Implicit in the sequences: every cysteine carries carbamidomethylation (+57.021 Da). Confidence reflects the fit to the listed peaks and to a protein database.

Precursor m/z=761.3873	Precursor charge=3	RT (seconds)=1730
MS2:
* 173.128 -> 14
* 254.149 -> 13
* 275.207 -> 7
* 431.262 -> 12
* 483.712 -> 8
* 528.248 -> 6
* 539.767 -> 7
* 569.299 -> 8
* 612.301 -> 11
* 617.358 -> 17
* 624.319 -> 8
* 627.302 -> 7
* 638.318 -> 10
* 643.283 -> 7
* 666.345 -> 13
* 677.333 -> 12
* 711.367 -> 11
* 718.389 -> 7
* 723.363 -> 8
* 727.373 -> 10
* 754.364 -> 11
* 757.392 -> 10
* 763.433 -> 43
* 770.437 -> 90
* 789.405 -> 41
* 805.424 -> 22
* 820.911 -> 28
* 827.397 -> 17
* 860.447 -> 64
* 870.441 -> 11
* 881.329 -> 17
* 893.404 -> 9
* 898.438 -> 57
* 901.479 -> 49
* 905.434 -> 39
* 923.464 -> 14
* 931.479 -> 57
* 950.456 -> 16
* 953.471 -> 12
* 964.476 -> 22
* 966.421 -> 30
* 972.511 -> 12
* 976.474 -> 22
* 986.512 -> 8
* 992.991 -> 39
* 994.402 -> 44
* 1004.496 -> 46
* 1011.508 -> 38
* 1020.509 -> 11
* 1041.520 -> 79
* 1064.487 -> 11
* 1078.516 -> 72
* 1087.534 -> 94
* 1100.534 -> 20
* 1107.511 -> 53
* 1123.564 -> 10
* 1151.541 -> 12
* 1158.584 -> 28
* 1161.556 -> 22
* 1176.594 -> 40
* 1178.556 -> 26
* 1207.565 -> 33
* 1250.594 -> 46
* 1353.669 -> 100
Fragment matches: [(275.207, "y(2)"), (617.358, "y(5)"), (754.364, "y(6)"), (953.471, "y(9)"), (1100.534, "y(10)"), (1353.669, "y(13)"), (677.333, "y(13)^2"), (820.911, "y(16)^2"), (870.441, "y(17)^2"), (964.476, "y(19)^2"), (992.991, "y(20)^2"), (1041.520, "y(21)^2"), (624.319, "b(7)-H2O"), (173.128, "a(2)"), (254.149, "internal VPG")]
Peptide: TVPGSTVTSVPGVFAAGDVQDKK with a sodium ion in place of a proton (+21.982 Da) (unlocalised), 90%

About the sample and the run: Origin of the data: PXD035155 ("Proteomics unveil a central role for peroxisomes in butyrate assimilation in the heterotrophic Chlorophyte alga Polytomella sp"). The sample was obtained from Polytomella sp. SAG 198.80. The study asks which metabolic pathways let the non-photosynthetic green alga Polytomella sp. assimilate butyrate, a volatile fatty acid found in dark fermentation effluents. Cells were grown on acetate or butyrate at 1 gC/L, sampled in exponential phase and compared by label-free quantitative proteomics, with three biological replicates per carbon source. Recorded for this sample: strain: SAG 198.80; material: cells; medium: HBP medium with butyrate (1 gC/L); time: exponential growth phase. Proteins were cut into peptides with trypsin. Instrument | Q Exactive HF.